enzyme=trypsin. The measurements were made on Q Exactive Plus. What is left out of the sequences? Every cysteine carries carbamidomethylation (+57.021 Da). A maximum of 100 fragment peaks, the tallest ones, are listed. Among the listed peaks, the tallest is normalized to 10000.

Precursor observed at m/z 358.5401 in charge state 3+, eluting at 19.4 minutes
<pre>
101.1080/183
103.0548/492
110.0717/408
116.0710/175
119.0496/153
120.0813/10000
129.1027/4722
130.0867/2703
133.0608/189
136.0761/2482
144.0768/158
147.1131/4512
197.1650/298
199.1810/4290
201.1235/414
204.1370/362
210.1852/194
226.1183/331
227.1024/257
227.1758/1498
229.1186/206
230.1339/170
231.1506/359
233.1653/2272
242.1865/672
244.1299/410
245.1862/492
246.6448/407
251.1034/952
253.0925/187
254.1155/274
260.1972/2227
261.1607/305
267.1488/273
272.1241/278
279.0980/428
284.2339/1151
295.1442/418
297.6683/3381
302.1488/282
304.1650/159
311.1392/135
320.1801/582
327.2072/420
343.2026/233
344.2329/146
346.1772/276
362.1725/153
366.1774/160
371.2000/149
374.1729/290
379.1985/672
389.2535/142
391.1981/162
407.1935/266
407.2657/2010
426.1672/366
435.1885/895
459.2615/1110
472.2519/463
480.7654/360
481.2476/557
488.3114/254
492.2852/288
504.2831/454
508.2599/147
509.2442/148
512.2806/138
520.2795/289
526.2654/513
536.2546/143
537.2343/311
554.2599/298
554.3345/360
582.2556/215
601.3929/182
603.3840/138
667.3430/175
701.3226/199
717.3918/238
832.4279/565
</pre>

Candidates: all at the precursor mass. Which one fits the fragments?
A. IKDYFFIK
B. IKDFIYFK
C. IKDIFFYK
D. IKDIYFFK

Candidate A, IKDYFFIK. A count of matched b and y ions gives 11 for A, 6 for B, 5 for C and 5 for D.

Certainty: high, 99%
Peak assignments: 120.0813 (imm. F); 129.1027 (y1-H2O); 147.1131 (y1); 130.0867 (y1-NH3); 136.0761 (imm. Y); 233.1653 (int(FI-CO)); 260.1972 (y2); 407.2657 (y3); 251.1034 (int(DY-CO)); 242.1865 (b2); 832.4279 (y6); 472.2519 (y7-NH3^2); 279.0980 (int(DY)); 295.1442 (int(FF)); 244.1299 (int(KD)); 426.1672 (int(DYF)); 204.1370 (y3^2); 480.7654 (y7^2); 554.3345 (y4); 261.1607 (int(FI)); 554.2599 (int(KDYF)); 520.2795 (b4); 492.2852 (a4); 267.1488 (int(FF-CO)); 407.1935 (int(KDY)); 717.3918 (y5); 101.1080 (imm. K); 667.3430 (b5); 389.2535 (y3-H2O); 311.1392 (int(YF))